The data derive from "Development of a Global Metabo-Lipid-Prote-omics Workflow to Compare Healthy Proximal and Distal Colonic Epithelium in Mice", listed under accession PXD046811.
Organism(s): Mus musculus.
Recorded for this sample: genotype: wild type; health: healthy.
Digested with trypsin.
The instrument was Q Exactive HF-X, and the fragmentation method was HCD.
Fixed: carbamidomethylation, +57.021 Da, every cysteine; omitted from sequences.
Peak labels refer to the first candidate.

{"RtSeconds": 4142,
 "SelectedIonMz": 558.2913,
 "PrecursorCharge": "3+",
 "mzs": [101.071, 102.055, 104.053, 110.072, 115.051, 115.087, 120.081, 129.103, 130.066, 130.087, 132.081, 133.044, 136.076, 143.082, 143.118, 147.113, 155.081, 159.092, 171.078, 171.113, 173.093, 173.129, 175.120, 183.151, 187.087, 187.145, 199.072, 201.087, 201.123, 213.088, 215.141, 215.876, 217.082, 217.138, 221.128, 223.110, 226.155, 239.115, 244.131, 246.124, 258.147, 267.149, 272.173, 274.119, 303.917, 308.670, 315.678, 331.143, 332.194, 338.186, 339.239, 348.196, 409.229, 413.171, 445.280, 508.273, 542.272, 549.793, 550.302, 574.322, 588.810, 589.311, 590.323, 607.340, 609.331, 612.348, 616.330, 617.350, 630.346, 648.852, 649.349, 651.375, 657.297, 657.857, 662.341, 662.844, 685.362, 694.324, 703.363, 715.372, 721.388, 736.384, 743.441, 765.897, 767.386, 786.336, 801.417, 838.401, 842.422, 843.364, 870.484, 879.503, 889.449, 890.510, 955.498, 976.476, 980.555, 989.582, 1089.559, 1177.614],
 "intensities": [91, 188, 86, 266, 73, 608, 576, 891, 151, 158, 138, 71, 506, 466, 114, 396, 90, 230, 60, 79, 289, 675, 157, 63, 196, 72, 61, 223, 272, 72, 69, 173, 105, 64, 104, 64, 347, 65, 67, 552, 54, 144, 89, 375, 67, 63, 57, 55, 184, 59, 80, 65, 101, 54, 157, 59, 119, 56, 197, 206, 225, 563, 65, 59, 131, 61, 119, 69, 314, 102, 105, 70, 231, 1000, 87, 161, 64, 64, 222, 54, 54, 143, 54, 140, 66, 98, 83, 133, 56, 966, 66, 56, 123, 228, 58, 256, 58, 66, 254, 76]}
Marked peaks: {"y(1) +K": 147.113, "y(3) +GQ": 332.194, "y(4) +L": 445.280, "y(5) +E": 574.322, "y(6) +E": 703.363, "y(7) +W": 889.449, "y(8) +S": 976.476, "y(9) +L": 1089.559, "y(10)²⁺ +K": 609.331, "y(11)²⁺ +P": 657.857, "y(12)²⁺ +D": 715.372, "y(13)²⁺ +T": 765.897, "y(14)²⁺ +A": 801.417, "b(2) +AA": 143.082, "b(3) +T": 244.131, "y(1)-H2O": 129.103, "y(1)-NH3": 130.087, "y(2)-NH3": 258.147, "y(11)-H2O²⁺": 648.852, "y(11)-NH3²⁺": 649.349, "b(12)-H2O²⁺": 662.341, "a(2)": 115.087, "internal-PKL": 339.239, "internal-PKLSW": 612.348, "Imm-Q": 101.071, "Imm-E": 102.055, "Imm-W": 159.092}
Potential peptides: {"AATDPKLSWEELGQK": 0.99}
PTMs: none | Formula: C74H117N19O25 | Precursor error: +3.1 ppm | Share of listed intensity explained: 36% | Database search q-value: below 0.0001 | Organism: Mus musculus | Neutral mass: 1671.852 Da